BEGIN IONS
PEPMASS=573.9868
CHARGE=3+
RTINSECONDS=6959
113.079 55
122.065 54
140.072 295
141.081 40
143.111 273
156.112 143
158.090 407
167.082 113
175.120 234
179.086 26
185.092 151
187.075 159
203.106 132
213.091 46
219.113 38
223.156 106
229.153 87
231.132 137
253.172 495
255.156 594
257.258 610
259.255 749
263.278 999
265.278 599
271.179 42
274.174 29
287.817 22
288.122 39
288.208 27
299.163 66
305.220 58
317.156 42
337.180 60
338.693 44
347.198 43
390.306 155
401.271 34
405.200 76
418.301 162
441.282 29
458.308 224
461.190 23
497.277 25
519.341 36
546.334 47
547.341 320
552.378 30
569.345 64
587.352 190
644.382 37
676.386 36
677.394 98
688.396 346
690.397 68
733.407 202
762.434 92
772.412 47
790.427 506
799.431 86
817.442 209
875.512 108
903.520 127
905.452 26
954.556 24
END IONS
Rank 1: (+304.21)-IEEGGLETEGLLR - 0.99
Modified residues: a TMTpro tag on the N-terminus; Molecular formula: C68[13C]7H127N17[15N]2O26; Intensity explained: 35%; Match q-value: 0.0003; Neutral mass: 1718.939 Da; Residues the ladder does not order: G10-L11
Explained peaks:
ion	m/z
y1-NH3	158.090
y1	175.120
y2-NH3	271.179
int. TEG	288.122
y2	288.208
a1	390.306
b1	418.301
y4-NH3	441.282
y4	458.308
a2	519.341
b2	547.341
y5-H2O	569.345
y5	587.352
b3	676.386
y6	688.396
b4	733.407
a5	762.434
b5-H2O	772.412
b5	790.427
y7-H2O	799.431
y7	817.442
a6	875.512
b6	903.520

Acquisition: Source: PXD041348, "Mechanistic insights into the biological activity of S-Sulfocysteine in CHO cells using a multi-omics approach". Organism of origin: Cricetulus griseus. Recorded for this sample: run type: fraction series; strain: CHO-K1 GS; material: cells; extract: tryptic peptides, high pH reversed-phase fraction; fraction: fraction 1. The proteins underwent trypsin digestion. MS used: timsTOF Pro.